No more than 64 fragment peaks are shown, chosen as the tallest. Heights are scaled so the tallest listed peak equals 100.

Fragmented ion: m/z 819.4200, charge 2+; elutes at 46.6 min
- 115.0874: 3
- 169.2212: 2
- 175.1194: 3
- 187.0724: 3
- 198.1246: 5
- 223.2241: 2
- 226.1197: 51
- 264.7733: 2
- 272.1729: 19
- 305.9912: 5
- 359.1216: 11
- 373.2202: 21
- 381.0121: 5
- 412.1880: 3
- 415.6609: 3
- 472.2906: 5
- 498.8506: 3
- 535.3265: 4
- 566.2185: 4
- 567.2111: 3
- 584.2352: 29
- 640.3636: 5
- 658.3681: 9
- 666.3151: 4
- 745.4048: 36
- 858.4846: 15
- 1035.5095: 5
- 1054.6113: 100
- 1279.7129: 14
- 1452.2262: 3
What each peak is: 175.1194 -> y1 | 187.0724 -> b2 | 198.1246 -> internal-PQ-28 | 226.1197 -> internal-PQ | 272.1729 -> y2 | 359.1216 -> b4 | 373.2202 -> y3 | 472.2906 -> y4 | 535.3265 -> internal-PQPVI | 566.2185 -> b6-18 | 567.2111 -> b6-17 | 584.2352 -> b6 | 640.3636 -> y11^2 | 658.3681 -> y5 | 745.4048 -> y6 | 858.4846 -> y7 | 1054.6113 -> y9 | 1279.7129 -> y11
Putative peptide: ADGDPQPVISWVTPR 99%
Modified residues: none
Precursor error: +2.8 ppm
Backbone bonds with an ion: 10 of 14
Taxon: Homo sapiens

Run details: Sample origin: Homo sapiens. Precursor fragmentation: HCD.